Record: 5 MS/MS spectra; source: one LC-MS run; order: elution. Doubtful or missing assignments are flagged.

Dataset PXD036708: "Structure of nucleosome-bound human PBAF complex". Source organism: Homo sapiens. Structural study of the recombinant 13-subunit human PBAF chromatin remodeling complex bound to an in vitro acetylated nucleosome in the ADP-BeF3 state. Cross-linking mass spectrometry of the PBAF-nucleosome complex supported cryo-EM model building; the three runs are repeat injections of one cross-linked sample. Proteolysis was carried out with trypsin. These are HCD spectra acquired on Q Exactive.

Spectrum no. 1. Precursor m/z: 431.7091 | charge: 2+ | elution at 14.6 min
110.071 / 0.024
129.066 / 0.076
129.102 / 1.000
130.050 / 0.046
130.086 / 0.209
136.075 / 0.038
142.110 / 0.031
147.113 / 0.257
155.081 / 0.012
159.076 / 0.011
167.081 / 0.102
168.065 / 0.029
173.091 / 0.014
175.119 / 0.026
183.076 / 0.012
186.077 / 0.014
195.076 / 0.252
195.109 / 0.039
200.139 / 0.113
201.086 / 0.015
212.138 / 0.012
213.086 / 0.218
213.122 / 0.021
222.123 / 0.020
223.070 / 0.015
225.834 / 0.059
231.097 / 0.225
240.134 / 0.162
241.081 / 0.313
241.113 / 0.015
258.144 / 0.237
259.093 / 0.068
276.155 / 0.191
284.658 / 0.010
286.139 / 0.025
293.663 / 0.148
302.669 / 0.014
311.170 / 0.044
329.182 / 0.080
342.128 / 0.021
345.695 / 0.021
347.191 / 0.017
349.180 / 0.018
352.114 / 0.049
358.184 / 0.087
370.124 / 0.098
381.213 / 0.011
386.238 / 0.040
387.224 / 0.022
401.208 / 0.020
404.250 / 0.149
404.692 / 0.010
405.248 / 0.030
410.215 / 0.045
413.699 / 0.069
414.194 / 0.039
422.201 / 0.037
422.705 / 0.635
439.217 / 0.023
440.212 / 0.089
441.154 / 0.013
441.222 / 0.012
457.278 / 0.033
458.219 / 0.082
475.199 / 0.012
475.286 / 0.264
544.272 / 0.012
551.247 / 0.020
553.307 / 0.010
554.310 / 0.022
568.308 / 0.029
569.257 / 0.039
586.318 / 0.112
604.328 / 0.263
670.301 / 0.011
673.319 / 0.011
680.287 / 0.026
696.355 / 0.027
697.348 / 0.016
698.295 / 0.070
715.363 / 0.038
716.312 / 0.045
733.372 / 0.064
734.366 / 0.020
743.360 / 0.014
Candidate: EEEAKEK
Reliability: 99%
Also possible: -
Formula: C35H59N9O16 | Matched intensity: 70% | Cleavage: one end was not made by the enzyme
Matched peaks:
m/z 129.102: y1-H2O
m/z 422.705: p-H2O^2
m/z 241.081: b2-H2O
m/z 475.286: y4
m/z 604.328: y5
m/z 147.113: y1
m/z 258.144: y2-H2O
m/z 231.097: a2
m/z 130.086: y1-NH3
m/z 276.155: y2
m/z 404.250: y3
m/z 293.663: y5-H2O^2
m/z 200.139: AK internal
m/z 586.318: y5-H2O
m/z 370.124: b3-H2O
m/z 358.184: y6-H2O^2
m/z 329.182: EAK internal
m/z 698.295: b6-H2O
m/z 259.093: b2
m/z 733.372: y6
m/z 716.312: b6
m/z 311.170: EAK-H2O internal
m/z 386.238: y3-H2O
m/z 569.257: b5-H2O
m/z 715.363: y6-H2O
m/z 457.278: y4-H2O
m/z 387.224: y3-NH3
m/z 201.086: EA internal
m/z 173.091: EA-CO internal
m/z 302.669: y5^2
m/z 183.076: EA-H2O internal

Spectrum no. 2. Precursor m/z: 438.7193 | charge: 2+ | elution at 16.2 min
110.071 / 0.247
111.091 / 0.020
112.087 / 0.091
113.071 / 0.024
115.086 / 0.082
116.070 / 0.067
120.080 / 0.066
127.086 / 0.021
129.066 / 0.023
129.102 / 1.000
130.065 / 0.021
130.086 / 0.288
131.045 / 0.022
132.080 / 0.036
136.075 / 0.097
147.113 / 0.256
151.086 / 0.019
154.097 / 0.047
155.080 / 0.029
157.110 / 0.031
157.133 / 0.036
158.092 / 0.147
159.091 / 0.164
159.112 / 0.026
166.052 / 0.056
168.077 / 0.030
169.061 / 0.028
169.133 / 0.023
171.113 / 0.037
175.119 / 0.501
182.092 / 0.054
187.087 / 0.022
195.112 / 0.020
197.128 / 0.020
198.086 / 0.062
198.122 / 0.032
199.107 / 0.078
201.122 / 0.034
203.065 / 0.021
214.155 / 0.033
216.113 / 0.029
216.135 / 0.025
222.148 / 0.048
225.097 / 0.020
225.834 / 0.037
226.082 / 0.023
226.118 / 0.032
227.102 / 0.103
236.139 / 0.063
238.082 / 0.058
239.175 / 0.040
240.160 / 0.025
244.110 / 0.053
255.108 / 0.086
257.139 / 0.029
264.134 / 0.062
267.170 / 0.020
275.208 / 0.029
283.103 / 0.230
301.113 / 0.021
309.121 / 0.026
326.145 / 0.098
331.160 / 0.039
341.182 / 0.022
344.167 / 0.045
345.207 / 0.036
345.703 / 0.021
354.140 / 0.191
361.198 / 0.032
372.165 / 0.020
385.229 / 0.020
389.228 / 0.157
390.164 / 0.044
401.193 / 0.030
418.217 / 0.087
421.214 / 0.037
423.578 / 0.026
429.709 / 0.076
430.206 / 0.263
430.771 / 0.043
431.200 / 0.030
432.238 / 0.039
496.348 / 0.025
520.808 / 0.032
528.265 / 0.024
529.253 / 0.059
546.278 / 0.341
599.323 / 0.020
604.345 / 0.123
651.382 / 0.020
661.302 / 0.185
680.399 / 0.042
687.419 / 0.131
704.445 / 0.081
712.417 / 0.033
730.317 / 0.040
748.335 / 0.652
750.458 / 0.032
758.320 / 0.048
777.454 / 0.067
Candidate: KSDQGWR
Reliability: 99%
Also possible: -
Formula: C37H57N13O12 | Matched intensity: 36% | Cleavage: one end was not made by the enzyme
Matched peaks:
m/z 748.335: y6
m/z 175.119: y1
m/z 546.278: y4
m/z 430.206: p-NH3^2
m/z 661.302: y5
m/z 159.091: Imm-W
m/z 158.092: y1-NH3
m/z 112.087: Imm-R-NH3
m/z 418.217: y3
m/z 199.107: b2-NH3
m/z 429.709: p-H2O^2
m/z 529.253: y4-NH3
m/z 344.167: y2-NH3
m/z 331.160: b3
m/z 361.198: y2
m/z 198.122: b2-H2O
m/z 157.110: y1-H2O
m/z 401.193: y3-NH3
m/z 216.135: b2
m/z 528.265: y4-H2O
m/z 301.113: DQG internal
m/z 372.165: QGW internal

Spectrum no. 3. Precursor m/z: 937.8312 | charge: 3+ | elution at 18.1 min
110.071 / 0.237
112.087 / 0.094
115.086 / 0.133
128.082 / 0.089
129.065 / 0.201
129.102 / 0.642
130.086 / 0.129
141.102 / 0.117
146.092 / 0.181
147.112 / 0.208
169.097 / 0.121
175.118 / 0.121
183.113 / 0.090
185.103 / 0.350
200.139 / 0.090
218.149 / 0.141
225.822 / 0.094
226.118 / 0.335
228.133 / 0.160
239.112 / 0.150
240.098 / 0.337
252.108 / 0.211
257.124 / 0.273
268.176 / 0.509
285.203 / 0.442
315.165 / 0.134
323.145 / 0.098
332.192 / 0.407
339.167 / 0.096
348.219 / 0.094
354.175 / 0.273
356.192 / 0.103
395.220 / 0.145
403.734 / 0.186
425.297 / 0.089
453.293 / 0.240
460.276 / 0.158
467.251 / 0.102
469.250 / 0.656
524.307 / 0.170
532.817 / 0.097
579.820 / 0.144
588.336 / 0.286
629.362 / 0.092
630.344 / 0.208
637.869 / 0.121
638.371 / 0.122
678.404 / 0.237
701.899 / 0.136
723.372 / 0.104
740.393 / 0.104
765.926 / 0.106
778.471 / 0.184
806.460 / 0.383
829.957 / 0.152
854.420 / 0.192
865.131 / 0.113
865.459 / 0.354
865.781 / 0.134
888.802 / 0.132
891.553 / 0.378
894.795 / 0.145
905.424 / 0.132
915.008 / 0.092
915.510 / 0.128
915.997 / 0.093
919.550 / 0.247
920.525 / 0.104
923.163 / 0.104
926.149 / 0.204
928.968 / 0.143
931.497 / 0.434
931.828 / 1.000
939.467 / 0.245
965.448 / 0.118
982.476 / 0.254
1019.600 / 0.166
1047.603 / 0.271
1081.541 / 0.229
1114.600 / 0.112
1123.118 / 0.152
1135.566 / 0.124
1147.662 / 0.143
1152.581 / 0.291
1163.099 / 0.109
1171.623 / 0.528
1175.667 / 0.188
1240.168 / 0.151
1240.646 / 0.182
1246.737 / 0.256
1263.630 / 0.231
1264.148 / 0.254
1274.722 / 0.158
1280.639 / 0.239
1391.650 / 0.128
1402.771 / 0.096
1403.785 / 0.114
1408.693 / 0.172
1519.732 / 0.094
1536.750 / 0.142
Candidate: KRPAPQQIQQVQQQAVQNRN(deam)HNAK with an M+1 precursor
Reliability: 70%
Also possible: KRPAPQQIQQVQQQAVQN(deam)RNHNAK with an M+1 precursor, 15%
Matched peaks under the best match:
m/z 931.828: p-NH3^3
m/z 469.250: y4
m/z 129.102: y1-H2O
m/z 1171.623: b20^2
m/z 268.176: b2-NH3
m/z 285.203: b2
m/z 931.497: p-H2O^3
m/z 332.192: y3
m/z 806.460: b7
m/z 891.553: a8
m/z 226.118: PQ internal
m/z 1152.581: y10
m/z 588.336: b10^2
m/z 354.175: PQQ internal
m/z 257.124: QQ internal
m/z 1047.603: b9
m/z 1246.737: a11
m/z 982.476: y8
m/z 919.550: b8
m/z 453.293: b4
m/z 1280.639: y11
m/z 110.071: Imm-H
m/z 678.404: b6
m/z 1263.630: y22^2
m/z 1081.541: y9
m/z 252.108: HN internal
m/z 147.112: y1
m/z 854.420: y7
m/z 1175.667: b10
m/z 403.734: b7^2
m/z 778.471: a7
m/z 1408.693: y12
m/z 524.307: b9^2
m/z 228.133: QV internal
m/z 460.276: b8^2
m/z 1274.722: b11
m/z 829.957: b14^2
m/z 395.220: b7-NH3^2
m/z 894.795: y23^3
m/z 579.820: b10-NH3^2
m/z 1147.662: a10
m/z 1536.750: y13
m/z 218.149: y2
m/z 701.899: b12^2
m/z 315.165: y3-NH3
m/z 130.086: y1-NH3
m/z 915.510: b16^2 13C
m/z 1135.566: y10-NH3
m/z 638.371: b11^2 13C
m/z 637.869: b11^2
m/z 169.097: PA internal
m/z 965.448: y8-NH3
m/z 141.102: PA-CO internal
m/z 1403.785: b12 13C
m/z 1163.099: b20-NH3^2
m/z 765.926: b13^2
m/z 723.372: PQQIQQ internal
m/z 356.192: QQV internal
m/z 323.145: HNA internal
m/z 1402.771: b12
m/z 1519.732: y13-NH3
m/z 112.087: Imm-R-NH3
m/z 629.362: b11-NH3^2
m/z 915.008: b16^2
m/z 200.139: y2-H2O
m/z 425.297: a4

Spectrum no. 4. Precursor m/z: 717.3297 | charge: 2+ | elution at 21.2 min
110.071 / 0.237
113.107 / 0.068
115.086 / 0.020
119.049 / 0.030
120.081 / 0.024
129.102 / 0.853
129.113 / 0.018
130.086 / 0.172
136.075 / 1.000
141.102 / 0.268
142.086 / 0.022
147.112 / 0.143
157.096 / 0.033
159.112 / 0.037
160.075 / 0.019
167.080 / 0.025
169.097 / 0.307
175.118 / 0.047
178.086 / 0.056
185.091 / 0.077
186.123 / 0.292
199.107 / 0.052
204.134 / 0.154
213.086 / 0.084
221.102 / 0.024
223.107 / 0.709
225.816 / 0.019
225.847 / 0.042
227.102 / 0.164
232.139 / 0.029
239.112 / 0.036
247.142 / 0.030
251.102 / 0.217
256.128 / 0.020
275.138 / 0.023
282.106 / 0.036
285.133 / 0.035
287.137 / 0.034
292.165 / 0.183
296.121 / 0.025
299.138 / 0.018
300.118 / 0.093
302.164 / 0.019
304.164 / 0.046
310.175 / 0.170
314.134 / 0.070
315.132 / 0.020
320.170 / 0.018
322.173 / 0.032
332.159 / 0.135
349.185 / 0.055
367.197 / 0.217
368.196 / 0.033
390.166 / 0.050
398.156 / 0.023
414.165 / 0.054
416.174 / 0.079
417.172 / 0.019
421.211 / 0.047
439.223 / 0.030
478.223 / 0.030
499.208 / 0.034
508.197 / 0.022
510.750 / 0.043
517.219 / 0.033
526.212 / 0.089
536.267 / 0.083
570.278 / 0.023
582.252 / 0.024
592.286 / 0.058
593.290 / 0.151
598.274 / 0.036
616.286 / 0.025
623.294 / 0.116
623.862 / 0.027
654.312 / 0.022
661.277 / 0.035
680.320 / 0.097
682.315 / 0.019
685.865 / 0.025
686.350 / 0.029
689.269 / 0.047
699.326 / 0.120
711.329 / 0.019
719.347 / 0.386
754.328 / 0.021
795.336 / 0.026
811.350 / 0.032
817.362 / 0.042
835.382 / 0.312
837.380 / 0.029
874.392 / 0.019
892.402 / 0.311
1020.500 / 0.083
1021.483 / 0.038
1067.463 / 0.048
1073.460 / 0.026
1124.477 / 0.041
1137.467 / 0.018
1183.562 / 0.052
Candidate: SYYK(cam)PDSPEYK
Reliability: 35%
Also possible: SYYKPDSPE(cam)YK, 15%; SYYKPD(cam)SPEYK, 10%
Matched peaks under the best match:
m/z 136.075: Imm-Y
m/z 129.102: y1-H2O
m/z 223.107: a2
m/z 835.382: y7
m/z 251.102: b2
m/z 292.165: y2-H2O
m/z 130.086: y1-NH3
m/z 310.175: y2
m/z 147.112: y1
m/z 623.294: y5
m/z 300.118: PDS internal
m/z 526.212: PDSPE internal
m/z 1020.500: y8
m/z 536.267: y4
m/z 314.134: SPE internal
m/z 592.286: y9^2
m/z 414.165: b3
m/z 1183.562: y9
m/z 390.166: PEY internal
m/z 421.211: y3-H2O
m/z 510.750: y8^2
m/z 817.362: y7-H2O
m/z 1124.477: b9
m/z 282.106: PDS-H2O internal
m/z 811.350: b6
m/z 439.223: y3
m/z 296.121: SPE-H2O internal
m/z 582.252: b4-NH3

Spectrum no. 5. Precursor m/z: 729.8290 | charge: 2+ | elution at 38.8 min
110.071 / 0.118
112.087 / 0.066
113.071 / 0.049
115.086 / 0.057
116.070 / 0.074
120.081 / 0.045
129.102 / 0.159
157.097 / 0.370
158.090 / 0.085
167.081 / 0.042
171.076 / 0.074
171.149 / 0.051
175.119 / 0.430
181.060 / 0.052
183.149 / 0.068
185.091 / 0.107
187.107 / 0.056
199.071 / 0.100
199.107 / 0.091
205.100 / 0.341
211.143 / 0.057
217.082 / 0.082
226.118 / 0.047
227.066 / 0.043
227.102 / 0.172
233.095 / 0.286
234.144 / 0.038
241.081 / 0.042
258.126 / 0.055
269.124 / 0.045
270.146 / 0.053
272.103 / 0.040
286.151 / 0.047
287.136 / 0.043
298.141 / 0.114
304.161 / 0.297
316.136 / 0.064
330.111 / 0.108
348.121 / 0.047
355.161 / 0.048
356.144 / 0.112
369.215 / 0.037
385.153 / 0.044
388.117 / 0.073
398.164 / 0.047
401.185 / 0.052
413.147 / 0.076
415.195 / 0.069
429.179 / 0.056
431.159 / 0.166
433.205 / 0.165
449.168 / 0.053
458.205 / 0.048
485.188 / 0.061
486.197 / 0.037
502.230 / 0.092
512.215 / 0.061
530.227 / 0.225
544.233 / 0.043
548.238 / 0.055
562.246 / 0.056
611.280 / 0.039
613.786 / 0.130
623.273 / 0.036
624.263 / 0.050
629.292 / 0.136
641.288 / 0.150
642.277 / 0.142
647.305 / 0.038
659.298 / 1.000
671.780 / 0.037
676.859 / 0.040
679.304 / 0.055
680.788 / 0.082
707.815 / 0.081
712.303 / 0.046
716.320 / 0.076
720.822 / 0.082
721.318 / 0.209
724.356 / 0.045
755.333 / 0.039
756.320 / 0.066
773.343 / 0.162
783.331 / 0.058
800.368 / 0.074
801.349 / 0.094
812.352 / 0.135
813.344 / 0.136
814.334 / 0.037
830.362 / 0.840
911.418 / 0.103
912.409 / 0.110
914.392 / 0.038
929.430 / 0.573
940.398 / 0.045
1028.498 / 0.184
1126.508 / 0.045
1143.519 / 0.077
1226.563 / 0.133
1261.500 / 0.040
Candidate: TMT(-h2o)DVVGNPEEER
Reliability: 85%
Also possible: -
Formula: C59H95N17O24S | Matched intensity: 77%
Matched peaks:
m/z 659.298: y5
m/z 830.362: y7
m/z 929.430: y8
m/z 175.119: y1
m/z 157.097: VG internal
m/z 205.100: a2
m/z 304.161: y2
m/z 233.095: b2
m/z 530.227: b5
m/z 721.318: p-NH3^2
m/z 1028.498: y9
m/z 227.102: PE internal
m/z 431.159: b4
m/z 433.205: y3
m/z 773.343: y6
m/z 129.102: VG-CO internal
m/z 641.288: y5-H2O
m/z 642.277: y5-NH3
m/z 629.292: b6
m/z 813.344: y7-NH3
m/z 812.352: y7-H2O
m/z 1226.563: y11
m/z 613.786: y11^2
m/z 298.141: T(-h2o)DV internal
m/z 356.144: PEE internal
m/z 912.409: y8-NH3
m/z 330.111: MT(-h2o)D internal
m/z 911.418: y8-H2O
m/z 199.071: T(-h2o)D internal
m/z 502.230: a5
m/z 199.107: PE-CO internal
m/z 158.090: y1-NH3
m/z 720.822: p-H2O^2
m/z 1143.519: y10
m/z 413.147: b4-H2O
m/z 171.076: T(-h2o)D-CO internal
m/z 415.195: y3-H2O
m/z 756.320: y6-NH3
m/z 112.087: Imm-R-NH3
m/z 485.188: PEEE internal
m/z 512.215: b5-H2O
m/z 783.331: b8-NH3
m/z 562.246: y4
m/z 429.179: MT(-h2o)DV internal
m/z 679.304: y12^2
m/z 181.060: T(-h2o)D-H2O internal
m/z 286.151: y2-H2O
m/z 398.164: GNPE internal
m/z 1126.508: y10-NH3
m/z 269.124: GNP internal
m/z 287.136: y2-NH3
m/z 544.233: y4-H2O
m/z 755.333: y6-H2O
m/z 611.280: b6-H2O